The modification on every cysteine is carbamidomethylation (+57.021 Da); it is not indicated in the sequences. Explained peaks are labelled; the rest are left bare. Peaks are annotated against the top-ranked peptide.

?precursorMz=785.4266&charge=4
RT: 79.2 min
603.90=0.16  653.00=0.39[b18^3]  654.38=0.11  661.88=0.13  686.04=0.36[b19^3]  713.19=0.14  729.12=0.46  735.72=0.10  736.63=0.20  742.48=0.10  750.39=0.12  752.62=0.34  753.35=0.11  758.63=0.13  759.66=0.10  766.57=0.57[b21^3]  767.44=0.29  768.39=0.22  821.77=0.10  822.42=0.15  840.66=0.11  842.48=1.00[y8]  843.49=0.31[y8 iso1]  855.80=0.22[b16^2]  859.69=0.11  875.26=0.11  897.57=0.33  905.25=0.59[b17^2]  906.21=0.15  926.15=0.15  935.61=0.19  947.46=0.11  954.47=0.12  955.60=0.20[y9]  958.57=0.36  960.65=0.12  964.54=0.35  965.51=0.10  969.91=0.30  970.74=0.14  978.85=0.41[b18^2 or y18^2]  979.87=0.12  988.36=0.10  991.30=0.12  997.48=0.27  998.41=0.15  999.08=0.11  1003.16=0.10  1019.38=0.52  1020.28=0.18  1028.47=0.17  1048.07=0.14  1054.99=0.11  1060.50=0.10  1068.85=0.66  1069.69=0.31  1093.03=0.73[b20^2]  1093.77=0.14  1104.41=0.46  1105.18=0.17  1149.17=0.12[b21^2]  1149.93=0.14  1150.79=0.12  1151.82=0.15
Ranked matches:
- ARIGITHFAQSELGDIVFVELPEVGAEIK [probable]
Modified residues: none
Theoretical neutral mass: 3137.6761 Da
Backbone bonds with an ion: 6 of 28
From protein: Glycine cleavage system H protein (gcvH, O32174)
Measured neutral mass: 3137.677 Da

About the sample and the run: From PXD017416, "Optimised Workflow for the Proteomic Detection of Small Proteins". Sample from Bacillus subtilis subsp. subtilis str. 168. Sample details: strain: 168 trp+; material: cells (intracellular proteins); extract: Lys-C digest; method: LTQ Orbitrap Elite, CID. The method of fragmentation was CID. Low-resolution MS/MS; allow 0.5 m/z on fragment masses.